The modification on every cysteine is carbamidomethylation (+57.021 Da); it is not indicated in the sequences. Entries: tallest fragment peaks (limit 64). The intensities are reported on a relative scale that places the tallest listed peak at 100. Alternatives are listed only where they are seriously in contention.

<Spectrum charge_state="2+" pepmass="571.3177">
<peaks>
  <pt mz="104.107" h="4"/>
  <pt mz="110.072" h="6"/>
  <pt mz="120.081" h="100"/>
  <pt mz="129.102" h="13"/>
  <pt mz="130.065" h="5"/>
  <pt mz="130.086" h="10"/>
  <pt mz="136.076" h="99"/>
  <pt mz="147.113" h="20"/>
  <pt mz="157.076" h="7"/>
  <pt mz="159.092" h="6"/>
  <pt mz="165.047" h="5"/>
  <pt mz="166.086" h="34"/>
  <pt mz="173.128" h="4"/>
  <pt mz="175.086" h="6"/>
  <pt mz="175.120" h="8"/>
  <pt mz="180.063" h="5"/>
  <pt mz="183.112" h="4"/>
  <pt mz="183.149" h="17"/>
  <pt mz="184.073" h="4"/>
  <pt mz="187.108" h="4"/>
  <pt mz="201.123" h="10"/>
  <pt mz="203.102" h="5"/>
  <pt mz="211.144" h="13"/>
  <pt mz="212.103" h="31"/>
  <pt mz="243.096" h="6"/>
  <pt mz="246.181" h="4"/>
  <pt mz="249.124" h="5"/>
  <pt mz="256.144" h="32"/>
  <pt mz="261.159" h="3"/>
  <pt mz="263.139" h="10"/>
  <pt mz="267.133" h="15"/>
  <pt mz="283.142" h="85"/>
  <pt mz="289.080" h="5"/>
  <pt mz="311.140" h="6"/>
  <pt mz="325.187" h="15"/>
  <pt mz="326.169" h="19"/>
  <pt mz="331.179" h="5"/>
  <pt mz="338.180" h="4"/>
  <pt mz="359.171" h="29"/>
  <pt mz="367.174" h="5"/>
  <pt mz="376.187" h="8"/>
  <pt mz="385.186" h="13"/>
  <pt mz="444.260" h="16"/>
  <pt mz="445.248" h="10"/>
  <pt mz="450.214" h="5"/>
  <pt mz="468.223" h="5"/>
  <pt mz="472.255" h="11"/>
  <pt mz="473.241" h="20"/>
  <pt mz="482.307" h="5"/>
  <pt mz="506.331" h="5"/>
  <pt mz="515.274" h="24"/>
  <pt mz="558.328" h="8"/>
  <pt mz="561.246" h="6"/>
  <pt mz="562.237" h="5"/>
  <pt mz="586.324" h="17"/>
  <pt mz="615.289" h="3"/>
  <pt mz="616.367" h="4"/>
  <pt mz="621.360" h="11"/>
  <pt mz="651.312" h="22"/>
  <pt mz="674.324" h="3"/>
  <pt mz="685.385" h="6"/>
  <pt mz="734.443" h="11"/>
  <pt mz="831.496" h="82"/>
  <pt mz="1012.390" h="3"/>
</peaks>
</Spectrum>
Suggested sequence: YFPLDFLVK 99%
Chemical formula: C59H84N10O13
Calculated mass: 1140.6219 Da
Mass error: -1.0 ppm
Intensity explained: 56%
Cleavages seen: 6 of 8
From protein: Nuclear pore complex protein Nup155 (nup155, Q7ZW07)
Residues: 1261-1269
Neutral mass: 1140.621 Da
Labelled peaks: 120.081 imm(F) | 129.102 y1-H2O | 130.086 y1-NH3 | 136.076 imm(Y) | 147.113 y1 | 183.149 int(PL-CO) | 211.144 int(PL) | 246.181 y2 | 261.159 int(FL) | 283.142 a2 | 311.140 b2 | 326.169 int(PLD) | 376.187 int(LDF) | 473.241 int(FPLD) | 506.331 y4 | 586.324 int(PLDFL) | 621.360 y5 | 734.443 y6 | 831.496 y7

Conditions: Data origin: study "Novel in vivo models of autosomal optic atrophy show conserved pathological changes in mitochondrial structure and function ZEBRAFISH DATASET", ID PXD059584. The sample material stems from Danio rerio. Peptides were generated by digestion with trypsin. Instrument: Q Exactive. Peaks come from MaxQuant's processed lists, in which most multiply charged fragments are given as 1+.